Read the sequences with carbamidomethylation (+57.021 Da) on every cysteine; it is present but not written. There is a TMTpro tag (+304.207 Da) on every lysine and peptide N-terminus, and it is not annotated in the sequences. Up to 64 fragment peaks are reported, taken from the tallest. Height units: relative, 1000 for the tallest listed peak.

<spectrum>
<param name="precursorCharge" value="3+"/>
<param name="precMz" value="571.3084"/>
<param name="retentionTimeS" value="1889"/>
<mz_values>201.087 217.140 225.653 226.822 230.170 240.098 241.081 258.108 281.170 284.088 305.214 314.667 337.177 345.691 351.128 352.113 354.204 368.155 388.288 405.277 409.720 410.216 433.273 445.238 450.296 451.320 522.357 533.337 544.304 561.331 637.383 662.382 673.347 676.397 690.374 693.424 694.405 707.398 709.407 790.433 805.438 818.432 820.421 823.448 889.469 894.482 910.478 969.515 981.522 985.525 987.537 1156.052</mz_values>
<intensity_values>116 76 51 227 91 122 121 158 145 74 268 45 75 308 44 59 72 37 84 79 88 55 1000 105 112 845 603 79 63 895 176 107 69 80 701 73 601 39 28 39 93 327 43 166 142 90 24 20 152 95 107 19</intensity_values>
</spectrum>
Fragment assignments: y1 +K (451.32) | y2 +A (522.36) | y3 +N(+0.98) (637.38) | y4 +G (694.41) | y5 +E (823.45) | y6 +A (894.48) | b1 +Q (433.27) | b2 +Q (561.33) | b3 +E (690.37) | b4 +Q (818.43) | b5 +A (889.47) | y4-H2O (676.40) | y5-H2O (805.44) | b2-NH3 (544.30) | b3-NH3 (673.35) | a1 (405.28) | a2 (533.34) | a3 (662.38) | a4 (790.43) | int. AE (201.09) | int. QE-H2O (240.10) | int. QE (258.11) | tag ion (305.21)
Candidate peptides:
1. QQEQAEGN(+0.98)AK [0.99]
Mods: deamidation on N8; Theoretical neutral mass: 1710.9034 Da; Share of listed intensity explained: 73%; Cleavages seen: 9 of 9; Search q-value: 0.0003; Source protein: Peptidyl-prolyl cis-trans isomerase (fkpA, Q6MK44); Measured neutral mass: 1710.903 Da

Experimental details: The proteins underwent trypsin digestion. Analysis was carried out on Orbitrap Fusion Lumos.